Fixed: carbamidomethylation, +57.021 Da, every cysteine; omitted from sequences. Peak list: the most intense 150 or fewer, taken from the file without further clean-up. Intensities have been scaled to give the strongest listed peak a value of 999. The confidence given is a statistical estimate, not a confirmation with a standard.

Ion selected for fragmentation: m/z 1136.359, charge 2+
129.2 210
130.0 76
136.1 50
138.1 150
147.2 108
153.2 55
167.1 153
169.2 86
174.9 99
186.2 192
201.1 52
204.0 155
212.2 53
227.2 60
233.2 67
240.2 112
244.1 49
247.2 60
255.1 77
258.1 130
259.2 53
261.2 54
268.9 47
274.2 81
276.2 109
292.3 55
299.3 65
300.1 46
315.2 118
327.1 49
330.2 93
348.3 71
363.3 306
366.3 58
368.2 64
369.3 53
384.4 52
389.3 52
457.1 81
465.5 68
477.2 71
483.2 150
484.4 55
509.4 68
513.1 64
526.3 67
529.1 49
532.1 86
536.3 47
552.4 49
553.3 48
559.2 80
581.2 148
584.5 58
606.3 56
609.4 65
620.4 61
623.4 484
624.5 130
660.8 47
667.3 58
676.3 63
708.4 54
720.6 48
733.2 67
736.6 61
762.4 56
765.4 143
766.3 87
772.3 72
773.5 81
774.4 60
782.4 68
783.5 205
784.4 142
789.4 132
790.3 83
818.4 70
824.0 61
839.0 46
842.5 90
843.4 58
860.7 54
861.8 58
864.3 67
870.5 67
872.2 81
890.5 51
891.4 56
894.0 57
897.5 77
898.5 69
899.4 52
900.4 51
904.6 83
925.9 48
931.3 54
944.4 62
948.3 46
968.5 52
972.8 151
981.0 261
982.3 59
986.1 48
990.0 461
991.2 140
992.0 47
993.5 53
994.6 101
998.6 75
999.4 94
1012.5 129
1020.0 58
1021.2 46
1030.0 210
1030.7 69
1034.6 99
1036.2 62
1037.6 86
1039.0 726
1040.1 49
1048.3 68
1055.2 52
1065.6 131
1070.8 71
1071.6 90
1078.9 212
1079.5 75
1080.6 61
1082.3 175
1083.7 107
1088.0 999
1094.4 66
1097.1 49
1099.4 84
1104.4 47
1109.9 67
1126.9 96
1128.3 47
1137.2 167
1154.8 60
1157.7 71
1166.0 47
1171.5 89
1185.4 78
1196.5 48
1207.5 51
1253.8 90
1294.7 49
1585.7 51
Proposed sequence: KGS[Phospho]LDS[Phospho]DNDDS[Phospho]DCPYSEK - 0.99
Modified residues: phosphorylation on S3, phosphorylation on S6 and phosphorylation on S11; Intensity explained: 22%; Bonds covered: 9 of 17; Protein: Electrogenic sodium bicarbonate cotransporter 1 (SLC4A4, Q9Y6R1); Location: 1024-1041; Organism: Homo sapiens; Precursor neutral mass: 2270.703 Da; Residues the ladder does not order: K1-G2, S3-D5, S6-D10, S11-D12
Peak annotations: 129.2 y1-H2O; 136.1 imm. Y; 147.2 y1; 169.2 b2-NH3; 186.2 b2; 276.2 y2; 363.3 y3; 368.2 b4-H3PO4; 483.2 b5-H3PO4; 484.4 b5-H3PO4 iso1; 509.4 y4-NH3; 526.3 y4; 581.2 b5; 606.3 y5-NH3; 623.4 y5; 624.5 y5 iso1; 765.4 b7-H3PO4; 766.3 b7-H3PO4 iso1; 783.5 y6; 990.0 b16-H2O++; 1207.5 b10

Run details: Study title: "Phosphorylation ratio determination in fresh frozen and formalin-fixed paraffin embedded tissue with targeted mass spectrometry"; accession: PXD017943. The sample originates from Homo sapiens. Sample details: material: fresh frozen brain tissue; clinical group: glioblastoma multiforme. The mass spectrometer was Orbitrap Fusion Lumos. Fragment masses are of low resolution, good to about 0.5 m/z.